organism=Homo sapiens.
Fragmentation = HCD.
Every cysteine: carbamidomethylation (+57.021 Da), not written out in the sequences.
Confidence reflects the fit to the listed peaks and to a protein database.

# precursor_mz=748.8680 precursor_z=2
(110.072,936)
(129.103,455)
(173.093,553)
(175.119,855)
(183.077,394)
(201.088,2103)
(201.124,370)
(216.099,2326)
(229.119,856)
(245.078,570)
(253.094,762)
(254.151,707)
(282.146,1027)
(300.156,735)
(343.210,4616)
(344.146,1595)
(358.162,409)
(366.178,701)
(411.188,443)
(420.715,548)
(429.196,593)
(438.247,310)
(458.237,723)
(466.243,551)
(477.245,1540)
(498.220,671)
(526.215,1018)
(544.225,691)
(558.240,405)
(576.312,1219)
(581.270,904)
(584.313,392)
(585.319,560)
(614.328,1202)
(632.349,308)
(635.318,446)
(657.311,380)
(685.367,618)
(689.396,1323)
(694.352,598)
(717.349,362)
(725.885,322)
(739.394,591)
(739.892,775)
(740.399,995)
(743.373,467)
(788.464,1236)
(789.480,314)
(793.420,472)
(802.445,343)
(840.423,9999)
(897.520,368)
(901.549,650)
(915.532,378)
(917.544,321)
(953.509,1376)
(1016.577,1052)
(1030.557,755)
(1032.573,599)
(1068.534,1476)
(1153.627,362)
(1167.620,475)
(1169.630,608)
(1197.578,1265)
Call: Q[Deamidated]AVEDLPEGVDPAR - 0.99
PTMs: deamidation on Q1 | Mass error: +4.0 ppm | Source protein: Villin-like protein (VILL, O15195) | Residues: 804-817 | Observed mass: 1495.721 Da
Peak annotations:
- a2, 173.093
- y1, 175.119
- b2-H2O, 183.077
- b2, 201.088
- internal VE-CO, 201.124
- internal VE, 229.119
- internal ED, 245.078
- b3-H2O, 282.146
- b3, 300.156
- y3, 343.210
- internal VED, 344.146
- internal EDL, 358.162
- b4-H2O, 411.188
- y8++, 420.715
- b4, 429.196
- y4, 458.237
- internal PEGVD, 498.220
- b5-H2O, 526.215
- b5, 544.225
- y6, 614.328
- b6, 657.311
- y7, 743.373
- y8, 840.423
- y9, 953.509
- y10, 1068.534
- y11, 1197.578